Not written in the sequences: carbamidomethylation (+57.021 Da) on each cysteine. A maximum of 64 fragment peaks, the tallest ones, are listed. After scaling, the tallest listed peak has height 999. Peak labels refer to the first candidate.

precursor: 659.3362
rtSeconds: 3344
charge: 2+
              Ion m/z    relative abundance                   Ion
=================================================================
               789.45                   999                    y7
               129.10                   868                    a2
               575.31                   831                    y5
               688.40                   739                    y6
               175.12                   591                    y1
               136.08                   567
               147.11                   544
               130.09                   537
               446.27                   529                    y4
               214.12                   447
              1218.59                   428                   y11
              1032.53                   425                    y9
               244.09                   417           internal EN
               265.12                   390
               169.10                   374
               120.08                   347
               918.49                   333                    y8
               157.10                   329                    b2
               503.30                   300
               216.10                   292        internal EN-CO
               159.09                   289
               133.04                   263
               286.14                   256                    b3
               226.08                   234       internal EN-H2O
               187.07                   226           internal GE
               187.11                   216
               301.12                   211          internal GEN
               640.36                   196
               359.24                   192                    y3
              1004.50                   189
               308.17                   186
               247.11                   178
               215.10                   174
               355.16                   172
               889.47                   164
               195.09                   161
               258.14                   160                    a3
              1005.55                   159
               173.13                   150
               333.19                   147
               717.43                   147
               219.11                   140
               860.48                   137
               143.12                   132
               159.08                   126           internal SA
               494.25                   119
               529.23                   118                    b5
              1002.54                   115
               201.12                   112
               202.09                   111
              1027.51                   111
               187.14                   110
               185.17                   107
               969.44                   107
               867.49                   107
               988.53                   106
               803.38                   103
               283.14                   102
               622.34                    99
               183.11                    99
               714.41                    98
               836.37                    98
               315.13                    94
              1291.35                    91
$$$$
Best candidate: VGENETIESALR 99%
Molecular formula: C54H92N16O22
Calculated mass: 1316.6572 Da
Error: +0.5 ppm
Intensity explained: 49%
Cleavages seen: 10 of 11
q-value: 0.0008
Stretches of unproven order: A10-L11

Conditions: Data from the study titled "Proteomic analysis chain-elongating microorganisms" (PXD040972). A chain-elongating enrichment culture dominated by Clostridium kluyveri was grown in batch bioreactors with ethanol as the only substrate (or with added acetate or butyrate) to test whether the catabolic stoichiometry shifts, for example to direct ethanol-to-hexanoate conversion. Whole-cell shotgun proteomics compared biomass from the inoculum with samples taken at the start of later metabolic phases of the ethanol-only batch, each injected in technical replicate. Sample conditions: organism: Clostridium kluyveri-dominated enrichment culture; material: cell pellet; medium: mineral medium. The protein sample was treated with trypsin for digestion. Instrument = Q Exactive; fragmentation = HCD.